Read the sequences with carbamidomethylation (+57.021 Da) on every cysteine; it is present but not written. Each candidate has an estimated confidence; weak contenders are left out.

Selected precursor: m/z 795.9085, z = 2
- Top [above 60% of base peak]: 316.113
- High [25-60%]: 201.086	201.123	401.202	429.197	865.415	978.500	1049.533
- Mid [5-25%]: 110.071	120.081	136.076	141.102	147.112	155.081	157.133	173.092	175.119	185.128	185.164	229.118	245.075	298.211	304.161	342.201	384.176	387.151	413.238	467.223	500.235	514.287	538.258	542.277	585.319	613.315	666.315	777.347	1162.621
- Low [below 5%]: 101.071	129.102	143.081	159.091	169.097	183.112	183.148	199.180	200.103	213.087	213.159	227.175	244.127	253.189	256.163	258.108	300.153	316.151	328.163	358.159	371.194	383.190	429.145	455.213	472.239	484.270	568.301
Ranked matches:
1. AEDIIAIAQQAYER: 99%
Precursor mass error: -1.6 ppm
Share of listed intensity explained: 80%
Order not fixed by the main ion series: A1-E2, A8-Q9
Annotated peaks:
101.07 imm(Q)
136.08 imm(Y)
157.13 internal-IA-CO
173.09 a2
175.12 y1
185.13 internal-IA
199.18 internal-II-CO
200.10 internal-AQ
201.09 b2
201.12 internal-DI-CO
227.18 internal-II
229.12 internal-DI
245.08 internal-ED
256.16 internal-AIA
298.21 internal-IIA
304.16 y2
316.11 b3
328.16 internal-AQQ
342.20 internal-DII
358.16 internal-EDI
401.20 a4
413.24 internal-DIIA
429.20 b4
467.22 y3
514.29 a5
538.26 y4
542.28 b5
585.32 a6
613.32 b6
666.32 y5
777.35 y6-NH3
865.42 y7
978.50 y8
1049.53 y9
1162.62 y10

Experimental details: Cleavage enzyme: trypsin. The mass spectrometer used was Q Exactive, with HCD as the fragmentation method.